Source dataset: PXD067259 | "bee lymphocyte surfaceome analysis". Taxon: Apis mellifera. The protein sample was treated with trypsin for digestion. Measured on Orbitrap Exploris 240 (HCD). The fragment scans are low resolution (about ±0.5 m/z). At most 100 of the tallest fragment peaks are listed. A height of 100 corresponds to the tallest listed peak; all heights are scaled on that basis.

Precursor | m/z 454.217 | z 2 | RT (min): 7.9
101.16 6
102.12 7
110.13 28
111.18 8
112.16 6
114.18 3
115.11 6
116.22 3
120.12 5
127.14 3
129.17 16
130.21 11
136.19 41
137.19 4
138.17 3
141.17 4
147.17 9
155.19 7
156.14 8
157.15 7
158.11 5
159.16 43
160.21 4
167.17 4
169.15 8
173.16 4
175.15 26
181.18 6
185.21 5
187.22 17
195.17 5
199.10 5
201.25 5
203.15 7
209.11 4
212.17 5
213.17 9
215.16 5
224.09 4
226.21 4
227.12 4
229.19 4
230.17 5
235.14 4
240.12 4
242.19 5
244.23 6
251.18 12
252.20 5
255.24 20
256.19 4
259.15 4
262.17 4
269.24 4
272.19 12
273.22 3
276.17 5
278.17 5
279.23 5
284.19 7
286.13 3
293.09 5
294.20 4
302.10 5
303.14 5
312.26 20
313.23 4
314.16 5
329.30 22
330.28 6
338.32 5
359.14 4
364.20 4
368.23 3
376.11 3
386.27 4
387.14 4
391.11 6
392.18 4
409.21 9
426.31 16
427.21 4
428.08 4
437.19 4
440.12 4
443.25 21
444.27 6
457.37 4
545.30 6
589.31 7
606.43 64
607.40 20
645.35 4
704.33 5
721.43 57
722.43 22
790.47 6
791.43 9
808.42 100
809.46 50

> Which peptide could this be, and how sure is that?
VSDYNGPR
Certainty: near certain

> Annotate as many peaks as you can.
175.15 is y1 | 272.19 is y2 | 329.30 is y3 | 443.25 is y4 | 606.43 is y5 | 721.43 is y6 | 808.42 is y7 | 187.22 is b2 | 255.24 is y2-NH3 | 312.26 is y3-NH3 | 426.31 is y4-NH3 | 589.31 is y5-NH3 | 704.33 is y6-NH3 | 790.47 is y7-H2O | 791.43 is y7-NH3 | 169.15 is b2-H2O | 284.19 is b3-H2O | 159.16 is a2 | 136.19 is imm Y | 427.21 is y4-NH3 isotope | 444.27 is y4 isotope | 607.40 is y5 isotope | 722.43 is y6 isotope | 809.46 is y7 isotope

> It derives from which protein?
Protein disulfide-isomerase (LOC409911, A0A7M7TFL1), residues 109 to 116.

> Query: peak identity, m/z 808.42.
The signal at m/z 808.42 is annotated y7: the last 7 residues (SDYNGPR), charge 1+.

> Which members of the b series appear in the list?
b2.